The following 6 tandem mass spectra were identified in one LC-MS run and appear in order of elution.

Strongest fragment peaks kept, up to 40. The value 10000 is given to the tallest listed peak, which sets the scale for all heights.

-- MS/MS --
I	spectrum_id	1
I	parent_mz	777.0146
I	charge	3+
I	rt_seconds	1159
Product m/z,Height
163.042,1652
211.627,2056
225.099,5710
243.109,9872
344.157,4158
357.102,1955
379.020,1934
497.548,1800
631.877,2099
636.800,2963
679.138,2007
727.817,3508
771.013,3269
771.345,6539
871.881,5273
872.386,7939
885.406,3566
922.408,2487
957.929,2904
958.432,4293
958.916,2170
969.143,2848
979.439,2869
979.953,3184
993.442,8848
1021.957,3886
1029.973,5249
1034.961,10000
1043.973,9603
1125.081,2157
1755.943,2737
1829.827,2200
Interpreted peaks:
225.099  y2-18
243.109  y2
344.157  y3
636.800  b12^2
771.013  parent-18^3
771.345  parent-17^3
871.881  b16^2
872.386  b16^2 isotope
885.406  b8
922.408  b17^2
957.929  b18^2
958.432  b18^2 isotope
993.442  b19^2
1034.961  b20-18^2
1043.973  b20^2
What it could be:
#1 VRDEQAGESGSRPEEDTAATHS - 90%

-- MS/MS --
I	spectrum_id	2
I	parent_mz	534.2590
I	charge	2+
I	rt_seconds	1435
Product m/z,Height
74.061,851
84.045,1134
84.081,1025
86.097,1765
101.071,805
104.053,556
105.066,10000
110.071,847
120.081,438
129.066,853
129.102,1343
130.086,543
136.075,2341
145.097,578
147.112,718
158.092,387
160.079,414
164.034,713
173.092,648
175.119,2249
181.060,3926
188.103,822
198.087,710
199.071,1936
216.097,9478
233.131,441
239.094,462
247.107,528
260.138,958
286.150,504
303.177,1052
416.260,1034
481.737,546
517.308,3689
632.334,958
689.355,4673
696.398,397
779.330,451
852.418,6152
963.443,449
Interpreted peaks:
74.061  imm. T
84.045  imm. Q-17
86.097  imm. L/I
101.071  imm. Q
136.075  imm. Y
158.092  y1-17
175.119  y1
188.103  a2
198.087  b2-18
199.071  b2-17
216.097  b2
286.150  y2-17
303.177  y2
416.260  y3
481.737  y8-18^2
517.308  y4
632.334  y5
689.355  y6
852.418  y7
963.443  y8-17
What it could be:
#1 SQYGDTIQR - 99%

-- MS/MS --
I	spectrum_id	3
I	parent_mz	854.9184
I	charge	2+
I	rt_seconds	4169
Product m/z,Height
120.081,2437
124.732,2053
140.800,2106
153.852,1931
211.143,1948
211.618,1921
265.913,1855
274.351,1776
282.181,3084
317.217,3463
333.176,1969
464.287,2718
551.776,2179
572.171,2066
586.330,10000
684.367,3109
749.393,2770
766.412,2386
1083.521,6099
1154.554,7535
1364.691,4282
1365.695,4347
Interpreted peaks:
211.143  PI internal
282.181  PIA internal
586.330  y5
749.393  y6
1083.521  y9
1154.554  y10
1364.691  y12
1365.695  y12 isotope
What it could be:
#1 QSEPIAGNYYPINSR - 90%

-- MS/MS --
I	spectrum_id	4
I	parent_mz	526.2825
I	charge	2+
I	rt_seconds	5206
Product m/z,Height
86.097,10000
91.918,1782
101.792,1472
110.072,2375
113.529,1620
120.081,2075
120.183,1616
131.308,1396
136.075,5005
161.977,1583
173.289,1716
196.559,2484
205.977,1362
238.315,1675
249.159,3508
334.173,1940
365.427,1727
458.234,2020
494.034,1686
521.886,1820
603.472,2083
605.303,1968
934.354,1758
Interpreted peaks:
86.097  imm. L/I
120.081  imm. F
136.075  imm. Y
249.159  a2
334.173  b3
458.234  y4
605.303  y5
What it could be:
#1 LYGIFPEGR - 90%

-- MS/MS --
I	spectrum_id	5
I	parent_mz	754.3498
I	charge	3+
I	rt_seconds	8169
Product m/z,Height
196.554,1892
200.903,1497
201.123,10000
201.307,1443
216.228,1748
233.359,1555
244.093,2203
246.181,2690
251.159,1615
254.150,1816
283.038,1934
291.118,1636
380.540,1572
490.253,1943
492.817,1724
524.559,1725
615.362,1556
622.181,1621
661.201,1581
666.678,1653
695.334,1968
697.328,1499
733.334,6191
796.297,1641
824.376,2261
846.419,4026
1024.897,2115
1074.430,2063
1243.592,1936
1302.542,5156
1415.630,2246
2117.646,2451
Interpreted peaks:
201.123  a2
244.093  NE internal
246.181  y2
490.253  y4
695.334  b6
733.334  y6
824.376  b7
846.419  y7
1302.542  b11
1415.630  b12
What it could be:
#1 DITDLHETFDDIINEEDVK - 90%

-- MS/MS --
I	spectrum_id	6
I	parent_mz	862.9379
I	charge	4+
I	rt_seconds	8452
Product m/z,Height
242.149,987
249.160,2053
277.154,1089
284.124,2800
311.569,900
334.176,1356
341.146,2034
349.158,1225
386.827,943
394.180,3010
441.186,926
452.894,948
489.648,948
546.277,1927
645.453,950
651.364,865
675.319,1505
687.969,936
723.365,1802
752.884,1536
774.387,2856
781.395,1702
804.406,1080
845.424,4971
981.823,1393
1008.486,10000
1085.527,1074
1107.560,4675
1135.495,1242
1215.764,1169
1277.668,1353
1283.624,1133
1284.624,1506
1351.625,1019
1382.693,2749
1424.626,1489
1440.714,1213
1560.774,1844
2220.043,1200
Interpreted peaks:
242.149  LGA internal
249.160  YL-28 internal
277.154  YL internal
284.124  GPE internal
334.176  YLG internal
341.146  GPEG internal
394.180  b3
546.277  y4
675.319  y5
774.387  y6
781.395  b16^2
845.424  y7
1008.486  y8
1107.560  y9
1277.668  y11
1560.774  y14
What it could be:
#1 VMYLGAASGTTVSHVSDIVGPEGLVYAVEFSHR - 90%

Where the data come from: The sample material stems from Sparus aurata. For digestion, trypsin was used. The peptides were measured on Q Exactive.